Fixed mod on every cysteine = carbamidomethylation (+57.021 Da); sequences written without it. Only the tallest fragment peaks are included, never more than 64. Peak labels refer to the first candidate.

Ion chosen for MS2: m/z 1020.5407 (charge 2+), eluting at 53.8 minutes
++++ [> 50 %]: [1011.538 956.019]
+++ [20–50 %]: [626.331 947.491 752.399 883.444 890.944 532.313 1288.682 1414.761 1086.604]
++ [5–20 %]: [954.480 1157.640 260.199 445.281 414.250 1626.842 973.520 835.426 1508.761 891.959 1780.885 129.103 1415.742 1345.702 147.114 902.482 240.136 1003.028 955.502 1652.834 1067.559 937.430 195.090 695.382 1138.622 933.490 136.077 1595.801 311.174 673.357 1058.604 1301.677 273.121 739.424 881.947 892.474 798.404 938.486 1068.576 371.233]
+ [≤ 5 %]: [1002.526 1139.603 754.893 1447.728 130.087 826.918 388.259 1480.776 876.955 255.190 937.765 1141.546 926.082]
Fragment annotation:
| m/z | ion |
|---|---|
| 147.114 | y1 |
| 260.199 | y2 |
| 388.259 | y3 |
| 445.281 | y4 |
| 532.313 | y5 |
| 695.382 | y6 |
| 752.399 | y7 |
| 883.444 | y8 |
| 954.480 | y9 |
| 1067.559 | y10 |
| 1301.677 | y12 |
| 1414.761 | y13 |
| 1626.842 | y15 |
| 956.019 | y17²⁺ |
| 414.250 | b3 |
| 626.331 | b5 |
| 739.424 | b6 |
| 902.482 | b7 |
| 973.520 | b8 |
| 1086.604 | b9 |
| 1157.640 | b10 |
| 1288.682 | b11 |
| 1345.702 | b12 |
| 673.357 | b12²⁺ |
| 1508.761 | b13 |
| 754.893 | b13²⁺ |
| 1595.801 | b14 |
| 798.404 | b14²⁺ |
| 1652.834 | b15 |
| 826.918 | b15²⁺ |
| 1780.885 | b16 |
| 890.944 | b16²⁺ |
| 947.491 | b17²⁺ |
| 129.103 | y1-H2O |
| 130.087 | y1-NH3 |
| 371.233 | y3-NH3 |
| 240.136 | b2-H2O |
| 955.502 | b8-H2O |
| 881.947 | b16-H2O²⁺ |
| 938.486 | b17-H2O²⁺ |
| 1058.604 | a9 |
| 1480.776 | a13 |
| 1011.538 | prec-H2O²⁺ |
| 273.121 | internal-SGQ |
| 136.077 | imm(Y) |
ID: EKRPDLYALAMGYSGQLK (0.99)
Modified residues: none
Formula: C91H146N24O27S
Calculated monoisotopic mass: 2039.0510 Da
Precursor mass error: +7.8 ppm
Share of listed intensity explained: 85%
Bonds covered: 15 of 17
Source protein: THO complex subunit 2 (THOC2, Q8NI27)
Neutral mass: 2039.067 Da

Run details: Taxon: Homo sapiens. The proteins underwent trypsin digestion. The method of fragmentation was HCD.